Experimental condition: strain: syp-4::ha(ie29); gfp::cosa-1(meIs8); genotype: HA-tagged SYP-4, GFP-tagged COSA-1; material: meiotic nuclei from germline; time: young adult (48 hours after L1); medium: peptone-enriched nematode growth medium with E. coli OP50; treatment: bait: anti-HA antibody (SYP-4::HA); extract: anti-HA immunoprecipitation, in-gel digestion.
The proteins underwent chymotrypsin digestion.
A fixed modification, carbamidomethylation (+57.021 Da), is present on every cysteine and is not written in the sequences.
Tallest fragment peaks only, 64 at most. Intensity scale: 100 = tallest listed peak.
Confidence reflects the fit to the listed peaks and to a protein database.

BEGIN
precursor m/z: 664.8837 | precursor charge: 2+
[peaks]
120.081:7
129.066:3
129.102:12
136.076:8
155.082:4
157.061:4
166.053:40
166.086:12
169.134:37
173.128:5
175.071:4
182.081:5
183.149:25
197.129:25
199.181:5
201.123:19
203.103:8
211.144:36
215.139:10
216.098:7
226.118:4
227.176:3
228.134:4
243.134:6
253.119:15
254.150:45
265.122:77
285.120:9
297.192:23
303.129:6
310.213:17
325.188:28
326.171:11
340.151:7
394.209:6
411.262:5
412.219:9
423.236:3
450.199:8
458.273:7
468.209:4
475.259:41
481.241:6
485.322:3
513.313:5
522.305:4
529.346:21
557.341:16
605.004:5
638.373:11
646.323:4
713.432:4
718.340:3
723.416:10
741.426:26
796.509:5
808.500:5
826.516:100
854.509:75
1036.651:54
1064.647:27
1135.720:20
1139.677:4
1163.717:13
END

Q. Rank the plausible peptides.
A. SRITVPSIPIVM[Oxidation] 0.99

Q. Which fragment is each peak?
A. 166.053 is y1 | 201.123 is y2-CH4SO | 265.122 is y2 | 310.213 is PIV internal | 411.262 is y4-CH4SO | 458.273 is b4 | 475.259 is y4 | 529.346 is a5 | 557.341 is b5 | 713.432 is a7 | 723.416 is b7-H2O | 741.426 is b7 | 826.516 is a8 | 854.509 is b8 | 1036.651 is a10 | 1064.647 is b10 | 1135.720 is a11 | 1163.717 is b11

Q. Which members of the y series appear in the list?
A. y1, y2 and y4.